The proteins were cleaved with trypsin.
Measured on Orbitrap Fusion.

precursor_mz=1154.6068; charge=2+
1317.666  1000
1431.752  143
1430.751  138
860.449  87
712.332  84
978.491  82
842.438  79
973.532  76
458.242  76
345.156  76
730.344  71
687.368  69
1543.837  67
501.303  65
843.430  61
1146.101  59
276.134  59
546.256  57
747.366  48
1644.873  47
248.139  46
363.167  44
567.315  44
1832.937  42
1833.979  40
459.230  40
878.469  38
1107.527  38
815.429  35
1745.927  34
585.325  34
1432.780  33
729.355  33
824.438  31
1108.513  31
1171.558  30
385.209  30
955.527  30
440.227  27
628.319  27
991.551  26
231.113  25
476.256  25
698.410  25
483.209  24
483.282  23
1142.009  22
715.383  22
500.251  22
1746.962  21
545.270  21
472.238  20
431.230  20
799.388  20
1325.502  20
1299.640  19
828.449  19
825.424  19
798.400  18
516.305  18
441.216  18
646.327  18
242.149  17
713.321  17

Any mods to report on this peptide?
None to report.

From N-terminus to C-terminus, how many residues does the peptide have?
Residue count: 21.

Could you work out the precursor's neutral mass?
Take the m/z, subtract 1.00728, multiply what remains by 2, and you get 2307.199 Da.

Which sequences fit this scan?
QFSISTTLIPLEYQGESGPIK, probability 0.99

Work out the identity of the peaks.
y12 (1317.666), y13 13C (1431.752), y13 (1430.751), b8-H2O (860.449), y9 (978.491), y18 2+ (973.532), b4-H2O (458.242), b3-H2O (345.156), y7 (687.368), y14 (1543.837), y5 (501.303), precursor-NH3 2+ (1146.101), b2 (276.134), b5-NH3 (546.256), b7-H2O (747.366), y15 (1644.873), a2 (248.139), b3 (363.167), y17 (1832.937), b4-NH3 (459.230), b8 (878.469), y10 (1107.527), y8 (815.429), y16 (1745.927), b9 (991.551), b4 (476.256), b5-H2O (545.270), y12-H2O (1299.640), y8-NH3 (798.400), b6-H2O (646.327)

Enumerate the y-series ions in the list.
y5, y7, y8, y9, y10, y12, y13, y14, y15, y16, y17 and y18.

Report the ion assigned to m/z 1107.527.
m/z 1107.527 corresponds to y10, i.e. the last 10 residues (EYQGESGPIK), charge 1+.

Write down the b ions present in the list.
b2, b3, b4, b8 and b9.

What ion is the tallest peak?
The ion y12 gives the peak at m/z 1317.666; it corresponds to the last 12 residues (PLEYQGESGPIK), charge 1+.